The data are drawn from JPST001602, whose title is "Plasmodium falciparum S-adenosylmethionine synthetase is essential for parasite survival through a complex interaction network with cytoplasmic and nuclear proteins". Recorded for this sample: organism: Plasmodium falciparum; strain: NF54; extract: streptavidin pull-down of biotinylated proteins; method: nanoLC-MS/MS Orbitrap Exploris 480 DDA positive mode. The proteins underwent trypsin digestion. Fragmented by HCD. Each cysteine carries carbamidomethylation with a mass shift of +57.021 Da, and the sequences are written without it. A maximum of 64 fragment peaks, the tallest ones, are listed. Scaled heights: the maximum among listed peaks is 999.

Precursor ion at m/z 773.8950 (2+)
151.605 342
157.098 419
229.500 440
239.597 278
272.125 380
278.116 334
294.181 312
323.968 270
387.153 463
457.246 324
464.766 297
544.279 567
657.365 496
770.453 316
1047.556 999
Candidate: GVDDIYNILSYFK, probability 99%
Calculated monoisotopic mass: 1545.7715 Da
Precursor error: +2.5 ppm
Bond coverage: 9 of 12
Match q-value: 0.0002
Order not shown by the fragments: G1-V2, Y6-N7, F12-K13
Assignments: b2 = 157.098 | b3 = 272.125 | internal YN = 278.116 | y2 = 294.181 | b4 = 387.153 | y3 = 457.246 | y4 = 544.279 | y5 = 657.365 | y6 = 770.453 | y8 = 1047.556